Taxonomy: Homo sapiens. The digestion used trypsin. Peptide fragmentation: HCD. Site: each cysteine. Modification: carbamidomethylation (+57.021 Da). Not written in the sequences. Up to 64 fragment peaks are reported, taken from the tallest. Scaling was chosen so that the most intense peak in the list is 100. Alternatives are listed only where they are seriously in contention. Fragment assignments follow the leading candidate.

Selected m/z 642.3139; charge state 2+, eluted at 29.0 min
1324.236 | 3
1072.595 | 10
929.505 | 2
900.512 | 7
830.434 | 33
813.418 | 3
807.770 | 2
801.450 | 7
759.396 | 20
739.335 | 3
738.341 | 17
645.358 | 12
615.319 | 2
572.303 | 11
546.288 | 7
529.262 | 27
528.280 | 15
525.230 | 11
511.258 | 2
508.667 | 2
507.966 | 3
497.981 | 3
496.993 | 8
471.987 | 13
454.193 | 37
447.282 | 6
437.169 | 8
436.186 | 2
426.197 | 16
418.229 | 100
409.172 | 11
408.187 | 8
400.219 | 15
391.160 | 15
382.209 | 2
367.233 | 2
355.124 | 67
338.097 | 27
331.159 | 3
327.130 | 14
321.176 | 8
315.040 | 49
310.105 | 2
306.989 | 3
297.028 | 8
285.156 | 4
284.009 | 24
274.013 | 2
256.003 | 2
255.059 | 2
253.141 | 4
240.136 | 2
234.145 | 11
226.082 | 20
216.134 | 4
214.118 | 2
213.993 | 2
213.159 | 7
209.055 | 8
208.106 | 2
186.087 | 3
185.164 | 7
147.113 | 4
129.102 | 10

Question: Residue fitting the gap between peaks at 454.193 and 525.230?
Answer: The step is 71.037; alanine (A) has residue mass 71.037 and matches it.

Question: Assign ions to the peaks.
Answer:
m/z 147.113: y1
m/z 234.145: y2
m/z 321.176: y3
m/z 418.229: y4
m/z 546.288: y5
m/z 645.358: y6
m/z 759.396: y7
m/z 830.434: y8
m/z 929.505: y9
m/z 226.082: b2
m/z 355.124: b3
m/z 454.193: b4
m/z 525.230: b5
m/z 738.341: b7
m/z 129.102: y1-H2O
m/z 216.134: y2-H2O
m/z 400.219: y4-H2O
m/z 528.280: y5-H2O
m/z 529.262: y5-NH3
m/z 209.055: b2-NH3
m/z 338.097: b3-NH3
m/z 436.186: b4-H2O
m/z 437.169: b4-NH3
m/z 327.130: a3
m/z 426.197: a4
m/z 186.087: int(AN)
m/z 214.118: int(NV)
m/z 285.156: int(VAN)

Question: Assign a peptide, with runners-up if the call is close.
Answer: [-17.0265]-QNEVANVQPSSK, probability 0.99